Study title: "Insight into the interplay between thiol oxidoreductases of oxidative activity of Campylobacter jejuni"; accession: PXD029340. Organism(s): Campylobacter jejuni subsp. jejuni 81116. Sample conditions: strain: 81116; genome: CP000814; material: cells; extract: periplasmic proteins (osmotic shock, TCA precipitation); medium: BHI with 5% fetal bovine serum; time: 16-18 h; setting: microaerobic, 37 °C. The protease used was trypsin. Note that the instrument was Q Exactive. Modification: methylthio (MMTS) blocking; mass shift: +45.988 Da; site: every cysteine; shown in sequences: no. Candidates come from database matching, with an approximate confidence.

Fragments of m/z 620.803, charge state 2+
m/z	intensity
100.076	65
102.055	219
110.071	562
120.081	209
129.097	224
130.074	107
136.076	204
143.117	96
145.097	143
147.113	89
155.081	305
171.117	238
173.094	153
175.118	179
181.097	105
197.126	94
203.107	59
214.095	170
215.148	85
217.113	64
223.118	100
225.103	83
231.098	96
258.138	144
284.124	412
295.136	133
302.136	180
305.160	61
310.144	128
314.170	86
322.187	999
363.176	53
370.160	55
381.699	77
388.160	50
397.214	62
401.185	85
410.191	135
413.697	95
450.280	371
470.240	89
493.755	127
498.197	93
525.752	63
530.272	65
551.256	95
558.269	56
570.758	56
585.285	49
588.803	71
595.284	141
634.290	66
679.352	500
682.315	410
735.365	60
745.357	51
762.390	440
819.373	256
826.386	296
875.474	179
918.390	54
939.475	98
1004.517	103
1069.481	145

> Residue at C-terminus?
Lysine (K).

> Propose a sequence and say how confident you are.
ATEIM(ox)GGDFRK (99%)

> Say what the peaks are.
679.352 (y6), 762.390 (y7-CH4SO), 284.124 (b3-H2O), 450.280 (y3), 155.081 (b2-H2O), 826.386 (y7), 102.055 (immonium E), 120.081 (immonium F), 302.136 (b3), 875.474 (y8-CH4SO), 173.094 (b2), 145.097 (a2), 1004.517 (y9-CH4SO), 939.475 (y8), 413.697 (y7²⁺), 470.240 (y8²⁺), 147.113 (y1), 381.699 (y7-CH4SO²⁺), 588.803 (precursor-CH4SO²⁺), 525.752 (y9-H2O²⁺), 585.285 (y10²⁺)
Probably co-isolated: VASYHSGTDFR, 2+, precursor 620.29. Ions: 175.118 (y1), 322.187 (y2), 558.269 (b5), 595.284 (y5), 682.315 (y6), 819.373 (y7), 918.390 (b9)